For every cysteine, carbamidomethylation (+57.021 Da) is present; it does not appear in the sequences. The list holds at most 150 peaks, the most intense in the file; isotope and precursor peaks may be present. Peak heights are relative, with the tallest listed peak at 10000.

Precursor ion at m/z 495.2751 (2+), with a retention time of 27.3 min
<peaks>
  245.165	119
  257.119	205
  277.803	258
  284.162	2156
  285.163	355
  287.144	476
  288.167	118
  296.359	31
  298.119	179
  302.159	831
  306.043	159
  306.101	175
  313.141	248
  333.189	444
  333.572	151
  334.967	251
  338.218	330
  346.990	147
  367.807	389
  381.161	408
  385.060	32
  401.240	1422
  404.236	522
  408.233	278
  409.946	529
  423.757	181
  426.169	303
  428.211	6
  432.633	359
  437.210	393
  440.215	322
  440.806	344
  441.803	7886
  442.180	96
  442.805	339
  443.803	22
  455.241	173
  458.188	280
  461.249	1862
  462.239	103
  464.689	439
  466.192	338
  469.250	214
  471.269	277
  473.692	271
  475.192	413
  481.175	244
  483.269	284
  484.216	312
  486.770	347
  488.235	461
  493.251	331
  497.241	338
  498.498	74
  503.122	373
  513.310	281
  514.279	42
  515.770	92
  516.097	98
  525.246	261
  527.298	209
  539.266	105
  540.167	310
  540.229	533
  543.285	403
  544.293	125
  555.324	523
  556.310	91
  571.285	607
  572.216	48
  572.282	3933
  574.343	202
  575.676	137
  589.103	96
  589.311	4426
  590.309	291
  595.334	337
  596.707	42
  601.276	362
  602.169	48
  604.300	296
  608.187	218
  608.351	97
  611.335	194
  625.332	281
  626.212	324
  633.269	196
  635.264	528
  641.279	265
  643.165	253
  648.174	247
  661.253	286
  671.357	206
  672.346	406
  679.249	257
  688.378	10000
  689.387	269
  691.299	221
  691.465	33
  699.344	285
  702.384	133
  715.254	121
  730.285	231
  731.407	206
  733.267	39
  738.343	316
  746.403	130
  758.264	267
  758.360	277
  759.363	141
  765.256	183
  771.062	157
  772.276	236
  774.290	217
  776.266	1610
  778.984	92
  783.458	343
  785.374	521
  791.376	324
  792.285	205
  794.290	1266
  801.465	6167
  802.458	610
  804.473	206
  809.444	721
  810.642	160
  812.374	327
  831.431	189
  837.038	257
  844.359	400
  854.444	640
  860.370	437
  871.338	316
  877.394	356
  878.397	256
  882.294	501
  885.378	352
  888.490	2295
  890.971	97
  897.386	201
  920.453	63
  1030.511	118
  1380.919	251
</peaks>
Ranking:
#1 TSIVQGAWK | 99%
Mods: none; Calculated monoisotopic mass: 988.5342 Da; Mass error: +1.5 ppm; Matched intensity: 44%; Precursor neutral mass: 988.536 Da; Order not shown by the fragments: W8-K9
Peaks accounted for: 284.162 b(3)-H2O, 285.163 b(3)-H2O isotope, 333.189 y(2), 401.240 b(4), 404.236 y(3), 461.249 y(4), 486.770 prec-NH3++, 572.282 y(5)-NH3, 589.311 y(5), 590.309 y(5) isotope, 671.357 y(6)-NH3, 688.378 y(6), 689.387 y(6) isotope, 801.465 y(7), 888.490 y(8)

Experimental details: Taxonomy: Flavobacterium johnsoniae. enzyme=trypsin. The mass spectrometer used for acquisition was timsTOF Pro.